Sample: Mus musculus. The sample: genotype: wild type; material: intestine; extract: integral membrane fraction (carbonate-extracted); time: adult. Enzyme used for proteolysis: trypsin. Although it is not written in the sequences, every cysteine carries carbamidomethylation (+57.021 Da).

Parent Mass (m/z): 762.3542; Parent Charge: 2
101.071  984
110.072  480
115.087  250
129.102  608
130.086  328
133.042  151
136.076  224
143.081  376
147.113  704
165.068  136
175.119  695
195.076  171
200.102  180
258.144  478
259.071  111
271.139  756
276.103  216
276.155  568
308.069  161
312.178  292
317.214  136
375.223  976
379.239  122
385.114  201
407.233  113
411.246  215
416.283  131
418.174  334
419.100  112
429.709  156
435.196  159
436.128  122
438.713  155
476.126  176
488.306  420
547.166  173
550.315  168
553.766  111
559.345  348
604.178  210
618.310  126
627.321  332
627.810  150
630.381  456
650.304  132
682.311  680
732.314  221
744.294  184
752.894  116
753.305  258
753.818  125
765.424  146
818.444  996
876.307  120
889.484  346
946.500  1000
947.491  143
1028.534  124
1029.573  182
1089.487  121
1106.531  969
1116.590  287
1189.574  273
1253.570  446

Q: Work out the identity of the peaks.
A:
m/z 101.071: Imm-Q
m/z 115.087: a2+
m/z 129.102: y1-H2O+
m/z 130.086: y1-NH3+
m/z 133.042: Imm-C(cam)
m/z 143.081: b2+
m/z 147.113: y1+
m/z 200.102: int(AQ)
m/z 258.144: y2-H2O+
m/z 271.139: b3+
m/z 276.103: int(QM(ox))
m/z 276.155: y2+
m/z 375.223: y3+
m/z 418.174: b4+
m/z 436.128: int(QM(ox)C)
m/z 488.306: y4+
m/z 553.766: y11++
m/z 559.345: y5+
m/z 630.381: y6+
m/z 682.311: y13-H2O++
m/z 818.444: y8+
m/z 876.307: b9-H2O+
m/z 889.484: y9+
m/z 946.500: y10+
m/z 1106.531: y11+
m/z 1189.574: y12-CH4SO+
m/z 1253.570: y12+

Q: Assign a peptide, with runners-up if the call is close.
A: AAQM(ox)CGAGMAAIVEK
Est. probability: 0.99

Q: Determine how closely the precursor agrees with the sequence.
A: Calculation gives m/z 762.3544, hence an error of -0.2 ppm.